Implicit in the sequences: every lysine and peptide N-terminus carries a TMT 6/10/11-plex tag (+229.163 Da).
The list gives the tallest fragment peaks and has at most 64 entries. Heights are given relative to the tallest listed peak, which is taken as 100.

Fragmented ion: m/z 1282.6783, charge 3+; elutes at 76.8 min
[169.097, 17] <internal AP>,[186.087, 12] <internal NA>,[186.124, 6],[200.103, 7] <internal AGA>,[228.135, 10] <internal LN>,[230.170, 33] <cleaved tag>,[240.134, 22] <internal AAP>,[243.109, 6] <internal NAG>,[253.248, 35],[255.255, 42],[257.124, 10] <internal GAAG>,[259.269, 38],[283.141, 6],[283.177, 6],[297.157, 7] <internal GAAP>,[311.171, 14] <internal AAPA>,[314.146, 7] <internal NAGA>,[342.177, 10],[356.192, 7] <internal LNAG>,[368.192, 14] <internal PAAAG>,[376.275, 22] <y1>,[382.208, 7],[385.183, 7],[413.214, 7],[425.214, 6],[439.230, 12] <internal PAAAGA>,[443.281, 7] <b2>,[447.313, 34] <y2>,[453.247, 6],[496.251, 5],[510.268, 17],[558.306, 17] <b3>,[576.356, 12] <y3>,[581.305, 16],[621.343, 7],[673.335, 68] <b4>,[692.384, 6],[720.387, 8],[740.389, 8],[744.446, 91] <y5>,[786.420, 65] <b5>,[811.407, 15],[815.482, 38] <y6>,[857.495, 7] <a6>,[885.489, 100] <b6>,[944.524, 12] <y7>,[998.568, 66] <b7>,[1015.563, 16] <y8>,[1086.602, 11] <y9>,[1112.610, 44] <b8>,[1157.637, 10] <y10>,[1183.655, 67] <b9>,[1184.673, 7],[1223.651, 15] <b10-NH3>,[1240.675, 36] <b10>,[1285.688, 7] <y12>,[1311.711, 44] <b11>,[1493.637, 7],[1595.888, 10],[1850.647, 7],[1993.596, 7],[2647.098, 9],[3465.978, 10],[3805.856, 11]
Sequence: NVDDLVLNAGAAGGAAVVSAGGAAPAAAGAAAAEAPAEAK [90%]
Formula: C159[13C]8H275N45[15N]2O56 | Calculated mass: 3845.0325 Da | Error: -5.0 ppm | Matched intensity: 75% | Bonds covered: 20 of 39 | Order not shown by the fragments: N1-V2, A12-A28, G29-A30, P36-A37

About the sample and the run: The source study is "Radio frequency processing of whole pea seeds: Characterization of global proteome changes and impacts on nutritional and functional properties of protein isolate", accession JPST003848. The biological source of the sample is Lathyrus oleraceus subsp. oleraceus. Sample details: material: seed protein isolate. Protease: trypsin. Instrument of acquisition: Q Exactive.